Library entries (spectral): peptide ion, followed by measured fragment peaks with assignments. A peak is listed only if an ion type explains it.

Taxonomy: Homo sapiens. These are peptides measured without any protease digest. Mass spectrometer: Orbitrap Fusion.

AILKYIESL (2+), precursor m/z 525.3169
pk 84.08 14 imm K-NH3
pk 86.10 73 imm L/I
pk 132.10 38 y1
pk 136.08 13 imm Y
pk 157.13 51 a2
pk 185.13 31 b2
pk 219.13 43 y2
pk 242.19 8 int. LK
pk 298.21 7 b3
pk 330.17 6 y3-H2O
pk 348.18 5 y3
pk 405.25 9 int. LKY
pk 534.30 5 int. KYIE
pk 571.36 5 b5-H2O
pk 589.38 13 b5
pk 702.46 19 b6
pk 734.41 8 y6-H2O
pk 752.42 17 y6
pk 831.50 69 b7
pk 847.49 11 y7-H2O
pk 865.51 98 y7
pk 900.52 10 b8-H2O
pk 918.54 56 b8
pk 1049.63 100 precursor
Confidence in the match: 99%

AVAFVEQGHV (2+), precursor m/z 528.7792
pk 110.07 8 imm H
pk 120.08 9 imm F
pk 143.12 31 a2
pk 171.11 29 b2
pk 191.12 7 int. AF-CO
pk 195.09 3 int. GH
pk 219.12 6 int. AF
pk 242.15 12 b3
pk 255.15 9 y2
pk 312.17 6 y3
pk 361.23 4 a4
pk 389.22 6 b4
pk 440.23 7 y4
pk 488.29 5 b5
pk 551.27 8 y5-H2O
pk 569.28 21 y5
pk 668.35 32 y6
pk 745.39 5 b7
pk 815.42 31 y7
pk 886.45 78 y8
pk 1056.56 100 precursor
Confidence in the match: 99%